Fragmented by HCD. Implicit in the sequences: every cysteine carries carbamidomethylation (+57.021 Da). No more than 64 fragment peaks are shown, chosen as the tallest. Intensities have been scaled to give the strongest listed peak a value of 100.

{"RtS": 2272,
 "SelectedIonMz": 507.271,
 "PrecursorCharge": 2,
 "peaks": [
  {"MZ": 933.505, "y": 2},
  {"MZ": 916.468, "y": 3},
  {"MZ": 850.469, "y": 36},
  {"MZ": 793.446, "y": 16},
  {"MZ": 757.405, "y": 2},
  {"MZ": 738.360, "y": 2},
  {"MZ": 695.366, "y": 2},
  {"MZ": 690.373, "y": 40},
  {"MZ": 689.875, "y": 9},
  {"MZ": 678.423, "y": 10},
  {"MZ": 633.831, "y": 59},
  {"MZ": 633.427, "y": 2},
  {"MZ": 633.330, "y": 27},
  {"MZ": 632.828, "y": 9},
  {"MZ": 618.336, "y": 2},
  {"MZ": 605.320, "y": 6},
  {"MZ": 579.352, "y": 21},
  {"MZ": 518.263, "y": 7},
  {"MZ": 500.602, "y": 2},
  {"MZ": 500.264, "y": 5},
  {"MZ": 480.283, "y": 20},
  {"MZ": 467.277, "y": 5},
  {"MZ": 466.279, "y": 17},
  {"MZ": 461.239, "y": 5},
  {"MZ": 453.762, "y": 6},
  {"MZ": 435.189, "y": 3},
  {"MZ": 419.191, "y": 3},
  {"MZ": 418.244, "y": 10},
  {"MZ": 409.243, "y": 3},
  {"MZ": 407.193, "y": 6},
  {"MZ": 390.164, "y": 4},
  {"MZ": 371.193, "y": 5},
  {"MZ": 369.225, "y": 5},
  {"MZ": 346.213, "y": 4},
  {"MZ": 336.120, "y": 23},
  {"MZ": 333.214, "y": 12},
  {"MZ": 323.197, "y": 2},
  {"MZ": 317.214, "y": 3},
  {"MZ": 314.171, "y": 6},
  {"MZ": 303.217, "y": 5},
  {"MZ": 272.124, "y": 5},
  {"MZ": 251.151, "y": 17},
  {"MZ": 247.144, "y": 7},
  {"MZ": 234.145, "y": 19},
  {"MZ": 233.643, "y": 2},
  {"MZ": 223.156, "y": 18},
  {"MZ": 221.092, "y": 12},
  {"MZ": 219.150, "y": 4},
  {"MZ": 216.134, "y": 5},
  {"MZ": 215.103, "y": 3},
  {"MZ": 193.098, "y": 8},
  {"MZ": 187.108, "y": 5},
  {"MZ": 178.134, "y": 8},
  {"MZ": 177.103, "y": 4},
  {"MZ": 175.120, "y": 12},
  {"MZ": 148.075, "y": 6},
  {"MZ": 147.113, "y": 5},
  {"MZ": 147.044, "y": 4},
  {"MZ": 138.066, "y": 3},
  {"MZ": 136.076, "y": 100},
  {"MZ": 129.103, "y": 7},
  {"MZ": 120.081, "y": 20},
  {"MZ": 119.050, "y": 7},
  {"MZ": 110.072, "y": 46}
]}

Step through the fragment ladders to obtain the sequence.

The precursor ion at m/z 507.271 carries charge 2+, so its neutral mass is 1012.527 Da.

y ions: C-terminus first, starting mass water plus a proton (19.018):
y1 147.113: +128.095 = K
y2 234.145: +87.032 = S
y3 333.214: +99.069 = V
y4 480.283: +147.069 = F
y5 579.352: +99.069 = V
y6 678.423: +99.071 = V
y7 793.446: +115.023 = D
y8 850.469: +57.023 = G
Intact peptide (MH+) less the final y ion: 163.07 = Y

From the N-terminus, the b series, with one proton (1.007) as its origin:
b2 221.092: +220.085 = possibly G + Y
b3 336.120: +115.028 = D
b4 435.189: +99.069 = V

The match is YGDVVFVSK (calculated mass 1012.523 Da).

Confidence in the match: 99%
Explained peaks:
- Y immonium, 136.076
- y8, 850.469
- b3, 336.120
- y5, 579.352
- F immonium, 120.081
- y4, 480.283
- y2, 234.145
- y7, 793.446
- b2, 221.092
- y3, 333.214
- y6, 678.423
- a2, 193.098
- int(VF), 247.144
- y1-H2O, 129.103
- int(DVV), 314.171
- a4, 407.193
- int(DVVF), 461.239
- int(VS), 187.108
- y1, 147.113
- int(GDV), 272.124
- int(GDVV), 371.193
- y2-H2O, 216.134
- int(VVF), 346.213
- int(VF-CO), 219.150
- b4, 435.189
- int(DV), 215.103